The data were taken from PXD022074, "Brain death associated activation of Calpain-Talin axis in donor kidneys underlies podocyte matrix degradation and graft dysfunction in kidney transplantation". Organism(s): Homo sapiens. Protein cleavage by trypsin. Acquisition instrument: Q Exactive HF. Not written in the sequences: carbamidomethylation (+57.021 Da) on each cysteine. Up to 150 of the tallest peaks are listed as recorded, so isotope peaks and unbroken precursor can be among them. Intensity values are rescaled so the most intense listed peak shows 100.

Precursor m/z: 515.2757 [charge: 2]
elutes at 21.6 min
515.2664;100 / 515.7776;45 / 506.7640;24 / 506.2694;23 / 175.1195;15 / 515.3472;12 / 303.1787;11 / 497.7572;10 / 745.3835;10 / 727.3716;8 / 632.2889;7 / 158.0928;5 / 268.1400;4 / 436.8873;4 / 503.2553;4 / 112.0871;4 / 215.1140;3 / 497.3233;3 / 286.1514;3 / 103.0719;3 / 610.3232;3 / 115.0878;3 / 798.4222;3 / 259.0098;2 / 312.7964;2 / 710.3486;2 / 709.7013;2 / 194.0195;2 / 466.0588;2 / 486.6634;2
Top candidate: QRLEAEAGR
Confidence: near certain, 99%
Chemical formula: C41H72N16O15 | Calculated mass: 1028.5363 Da | Precursor error: +0.5 ppm | Intensity explained: 39% | Protein match: Plectin (PLEC, Q15149) | Protein positions: 1924-1932 | Order not shown by the fragments: Q1-R2, A5-E6
Labelled peaks: 175.12 y1 +R, 303.18 y3 +AG, 503.26 y5 +AE, 632.29 y6 +E, 745.38 y7 +L, 727.37 b6, 798.42 b7 +A, 158.09 y1-NH3, 215.11 y2-NH3, 286.15 y3-NH3, 268.14 b2-NH3, 710.35 b6-NH3, 506.27 p-H2O++, 506.76 p-NH3++, 112.09 imm R-NH3